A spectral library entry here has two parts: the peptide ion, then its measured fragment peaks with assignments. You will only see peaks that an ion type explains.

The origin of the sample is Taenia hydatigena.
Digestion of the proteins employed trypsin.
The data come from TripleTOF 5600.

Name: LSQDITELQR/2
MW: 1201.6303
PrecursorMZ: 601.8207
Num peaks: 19
175.117 159 y1
201.125 94 b2
303.183 107 y2
311.171 101 b3-H2O
329.184 73 b3
331.125 150 internal SQD
416.261 218 y3
444.208 167 b4
492.759 163 y8-H2O²⁺
501.762 81 y8²⁺
539.279 73 b5-H2O
545.300 280 y4
592.807 161 parent-H2O²⁺
646.347 999 y5
759.430 471 y6
874.462 724 y7
985.496 79 y8-NH3
1002.507 304 y8
1089.548 165 y9
Confidence in the match: 0.99

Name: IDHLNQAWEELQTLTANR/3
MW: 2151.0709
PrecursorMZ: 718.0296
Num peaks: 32
110.072 123 imm. H
159.093 170 imm. W
175.121 123 y1
272.133 78 y2-NH3
289.161 123 y2
360.199 302 y3
366.181 151 b3
393.219 88 y7-H2O²⁺
445.169 76 internal WEE
461.245 472 y4
574.325 332 y5
593.301 192 b5
618.782 104 b10²⁺
657.378 95 y6-H2O
675.379 999 y6
712.360 95 parent-NH3³⁺
721.357 291 b6
775.386 152 b7-NH3
785.419 284 y7-H2O
792.391 621 b7
803.449 254 y7
899.500 69 y8-NH3
916.522 289 y8
978.479 132 b8
980.473 95 b17-H2O²⁺
1027.544 85 y9-H2O
1045.561 258 y9
1079.526 66 a9
1107.517 76 b9
1174.604 131 y10
1236.560 402 b10
1349.639 180 b11
Confidence in the match: 0.99

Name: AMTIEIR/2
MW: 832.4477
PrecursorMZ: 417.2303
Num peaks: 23
104.053 21 imm. M
175.090 137 a2
175.117 58 y1
187.143 70 internal TI-CO
197.129 25 internal TI-H2O
203.088 95 b2
215.136 37 internal TI
243.132 25 internal IE
271.177 51 y2-NH3
286.118 21 b3-H2O
288.202 235 y2
304.129 66 b3
316.192 54 y5²⁺
372.706 45 y6-H2O²⁺
373.195 21 y6-NH3²⁺
399.233 25 y3-H2O
400.218 51 y3-NH3
530.331 250 y4
546.270 25 b5
613.372 29 y5-H2O
631.372 999 y5
744.404 66 y6-H2O
762.410 37 y6
Confidence in the match: 0.95

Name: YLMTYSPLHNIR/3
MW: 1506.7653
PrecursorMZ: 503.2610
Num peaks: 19
110.074 45 imm. H
136.077 415 imm. Y
136.090 62 y2-NH3²⁺
233.097 76 internal MT
249.158 524 a2
277.155 332 b2
288.208 70 y2
375.231 76 y6²⁺
483.189 53 internal MTYS
539.297 199 y4
575.330 48 internal PLHNI
652.388 178 y5
672.861 53 y11²⁺
749.436 276 y6
836.474 127 y7
999.537 129 y8
1100.577 356 y9
1213.610 122 y10-H2O
1231.621 999 y10
Confidence in the match: 0.99

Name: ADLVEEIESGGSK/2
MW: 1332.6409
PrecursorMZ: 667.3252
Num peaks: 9
129.104 633 y1-H2O
272.165 312 a3
300.156 428 b3
564.273 393 y6
677.350 334 y7
806.386 584 y8
899.441 298 b8
935.446 999 y9
1034.499 359 y10
Confidence in the match: 0.99